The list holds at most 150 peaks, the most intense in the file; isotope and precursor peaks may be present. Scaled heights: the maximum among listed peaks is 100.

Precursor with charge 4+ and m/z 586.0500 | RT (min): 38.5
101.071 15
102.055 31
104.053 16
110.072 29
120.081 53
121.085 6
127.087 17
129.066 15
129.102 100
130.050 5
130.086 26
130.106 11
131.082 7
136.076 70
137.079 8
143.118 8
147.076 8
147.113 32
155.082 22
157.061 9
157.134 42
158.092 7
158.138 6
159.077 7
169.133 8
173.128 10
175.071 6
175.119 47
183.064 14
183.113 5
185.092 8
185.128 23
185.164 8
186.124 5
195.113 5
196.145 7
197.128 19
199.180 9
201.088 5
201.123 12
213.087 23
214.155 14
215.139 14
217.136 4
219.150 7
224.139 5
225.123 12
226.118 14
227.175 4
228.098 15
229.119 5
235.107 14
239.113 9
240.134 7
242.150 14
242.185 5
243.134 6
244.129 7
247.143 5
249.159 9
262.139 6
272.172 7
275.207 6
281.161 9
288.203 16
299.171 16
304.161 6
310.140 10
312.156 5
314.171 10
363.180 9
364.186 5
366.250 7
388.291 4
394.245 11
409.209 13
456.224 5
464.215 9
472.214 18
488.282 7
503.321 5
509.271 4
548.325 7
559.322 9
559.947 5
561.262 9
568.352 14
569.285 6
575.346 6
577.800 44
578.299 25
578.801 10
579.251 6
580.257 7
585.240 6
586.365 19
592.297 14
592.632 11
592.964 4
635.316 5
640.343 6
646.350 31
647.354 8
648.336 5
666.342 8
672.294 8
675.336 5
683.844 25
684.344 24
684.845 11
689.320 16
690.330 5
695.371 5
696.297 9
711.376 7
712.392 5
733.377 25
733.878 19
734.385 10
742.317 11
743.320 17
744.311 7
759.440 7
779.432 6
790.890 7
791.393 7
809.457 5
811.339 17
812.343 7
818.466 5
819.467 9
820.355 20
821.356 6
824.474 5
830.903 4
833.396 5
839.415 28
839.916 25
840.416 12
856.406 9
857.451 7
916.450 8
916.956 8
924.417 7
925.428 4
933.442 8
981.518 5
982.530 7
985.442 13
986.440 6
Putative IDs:
1. QLGLPGPPDVPDHAAYHPFRR via the M+1 peak [0.90]
Intensity explained: 42%
Bonds covered: 14 of 20
Taxon: Homo sapiens
Precursor neutral mass: 2340.171 Da (M+1 peak)
Fragment ions: a1 (101.071), imm(H) (110.072), imm(F) (120.081), imm(F) M+1 (121.085), imm(Y) (136.076), imm(Y) M+1 (137.079), y1-NH3 (158.092), y1 (175.119), a2 (214.155), b2-H2O (224.139), b2-NH3 (225.123), b2 (242.150), b3-H2O (281.161), b3 (299.171), int(PPD) (310.140), int(PDV) (312.156), b4-H2O (394.245), int(PPDV) (409.209), y11(3+) (456.224), int(PGPPD) (464.215), y8(2+) (509.271), b6-H2O (548.325), y14(3+) (559.947), y9-NH3(2+) (569.285), y4 (575.346), y9(2+) (577.800), y9(2+) M+1 (578.299), y9(2+) M+2 (578.801), y15(3+) (592.297), y15(3+) M+1 (592.632), y15(3+) M+2 (592.964), y10(2+) (635.316), b7-NH3 (646.350), b7-NH3 M+1 (647.354), y11-NH3(2+) (675.336), y11(2+) (683.844), y11(2+) M+1 (684.344), y11(2+) M+2 (684.845), y5-NH3 (695.371), y5 (712.392), b15(2+) (733.377), b15(2+) M+1 (733.878), b15(2+) M+2 (734.385), y13(2+) (790.890), y13(2+) M+1 (791.393), y14-NH3(2+) (830.903), y14(2+) (839.415), y14(2+) M+1 (839.916), y14(2+) M+2 (840.416), b9-H2O (857.451), y16(2+) (916.450), y16(2+) M+1 (916.956)

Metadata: Species: Homo sapiens. Experimental condition: material: PBMC supernatant (secretome). Protease used: trypsin. The method of fragmentation was HCD.